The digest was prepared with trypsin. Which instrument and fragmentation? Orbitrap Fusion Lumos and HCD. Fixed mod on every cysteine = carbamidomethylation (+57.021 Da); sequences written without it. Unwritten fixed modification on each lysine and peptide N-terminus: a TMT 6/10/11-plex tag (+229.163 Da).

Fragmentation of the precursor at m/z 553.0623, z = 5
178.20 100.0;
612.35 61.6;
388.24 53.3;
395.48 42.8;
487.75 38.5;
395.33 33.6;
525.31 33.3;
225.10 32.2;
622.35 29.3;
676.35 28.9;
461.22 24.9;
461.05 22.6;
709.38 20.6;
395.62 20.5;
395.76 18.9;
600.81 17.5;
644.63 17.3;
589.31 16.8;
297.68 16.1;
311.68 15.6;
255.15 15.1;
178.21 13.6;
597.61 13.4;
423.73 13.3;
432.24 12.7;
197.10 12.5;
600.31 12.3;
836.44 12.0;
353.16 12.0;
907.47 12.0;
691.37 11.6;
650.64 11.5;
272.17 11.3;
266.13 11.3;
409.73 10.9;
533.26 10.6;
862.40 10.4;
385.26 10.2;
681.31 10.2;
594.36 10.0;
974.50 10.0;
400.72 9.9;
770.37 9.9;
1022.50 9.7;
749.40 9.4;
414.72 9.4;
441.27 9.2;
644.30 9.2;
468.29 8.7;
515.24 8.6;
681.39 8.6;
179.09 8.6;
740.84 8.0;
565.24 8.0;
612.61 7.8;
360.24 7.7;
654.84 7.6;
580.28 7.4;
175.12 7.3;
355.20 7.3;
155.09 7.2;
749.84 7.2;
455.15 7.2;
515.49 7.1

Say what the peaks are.
175.12	y1
272.17	y2
385.26	y3
589.31	y5
676.35	y6
388.24	b2
622.35	b4
311.68	b4^2
709.38	b5
355.20	b5^2
423.73	b6^2
974.50	b7
487.75	b7^2
600.31	b9^2
597.61	b14^3
255.15	y2-NH3
468.29	y4-CH4SO
525.31	y5-CH4SO
612.35	y6-CH4SO
749.40	y7-CH4SO
836.44	y8-CH4SO
907.47	y9-CH4SO
1022.50	y10-CH4SO
691.37	b5-H2O
414.72	b6-H2O^2
360.24	a2
594.36	a4
681.39	a5
353.16	SHQ internal
455.15	SDHD internal
565.24	PQHSD internal
600.81	b9^2 13C

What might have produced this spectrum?
GTPHSHQPQHSDHDASHSGM[+15.9949]LPR
How sure: near certain

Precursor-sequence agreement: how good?
The calculated value is m/z 553.0620, and the resulting error is +0.5 ppm.

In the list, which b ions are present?
b2, b4, b5, b6, b7, b9 and b14.

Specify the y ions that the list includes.
y1, y2, y3, y5 and y6.

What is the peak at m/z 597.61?
The ion observed at m/z 597.61 is b14^3. It represents the first 14 residues (GTPHSHQPQHSDHD), charge 3+.